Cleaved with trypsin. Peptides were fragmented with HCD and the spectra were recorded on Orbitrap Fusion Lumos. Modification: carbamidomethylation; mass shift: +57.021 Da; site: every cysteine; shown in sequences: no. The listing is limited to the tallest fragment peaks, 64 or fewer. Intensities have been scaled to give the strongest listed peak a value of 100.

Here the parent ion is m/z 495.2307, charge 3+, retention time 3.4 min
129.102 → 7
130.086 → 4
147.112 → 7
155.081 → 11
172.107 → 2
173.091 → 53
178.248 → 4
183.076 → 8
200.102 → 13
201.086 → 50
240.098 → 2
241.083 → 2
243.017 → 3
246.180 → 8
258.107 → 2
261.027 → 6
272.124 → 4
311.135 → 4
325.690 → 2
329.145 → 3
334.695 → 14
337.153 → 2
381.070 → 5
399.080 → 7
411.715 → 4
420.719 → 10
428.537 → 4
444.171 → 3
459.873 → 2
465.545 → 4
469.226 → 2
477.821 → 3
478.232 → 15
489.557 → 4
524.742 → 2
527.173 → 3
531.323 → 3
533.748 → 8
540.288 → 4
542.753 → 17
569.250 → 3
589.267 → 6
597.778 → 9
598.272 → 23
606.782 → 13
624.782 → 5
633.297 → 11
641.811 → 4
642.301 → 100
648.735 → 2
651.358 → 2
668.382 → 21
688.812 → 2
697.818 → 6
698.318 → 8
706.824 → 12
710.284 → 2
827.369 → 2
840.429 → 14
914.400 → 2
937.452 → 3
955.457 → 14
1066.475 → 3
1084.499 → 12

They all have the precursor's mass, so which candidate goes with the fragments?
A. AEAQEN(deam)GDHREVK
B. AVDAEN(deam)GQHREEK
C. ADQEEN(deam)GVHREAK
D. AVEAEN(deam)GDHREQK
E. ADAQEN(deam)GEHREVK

Best fit: A

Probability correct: 99%
Annotation: 147.112: y1 | 246.180: y2 | 531.323: y4 | 668.382: y5 | 334.695: y5++ | 840.429: y7 | 420.719: y7++ | 955.457: y8 | 478.232: y8++ | 1084.499: y9 | 542.753: y9++ | 606.782: y10++ | 642.301: y11++ | 428.537: y11+++ | 706.824: y12++ | 201.086: b2 | 272.124: b3 | 129.102: y1-H2O | 130.086: y1-NH3 | 651.358: y5-NH3 | 325.690: y5-H2O++ | 411.715: y7-H2O++ | 937.452: y8-H2O | 469.226: y8-H2O++ | 533.748: y9-H2O++ | 597.778: y10-H2O++ | 598.272: y10-NH3++ | 633.297: y11-H2O++ | 697.818: y12-H2O++ | 183.076: b2-H2O | 173.091: a2 | 489.557: p-NH3+++ | 172.107: int(AQ-CO) | 200.102: int(AQ) | 240.098: int(QE-H2O) | 258.107: int(QE) | 311.135: int(EAQ-H2O) | 329.145: int(EAQ) | 444.171: int(AQEN(deam)) | 698.318: y12-H2O++ isotope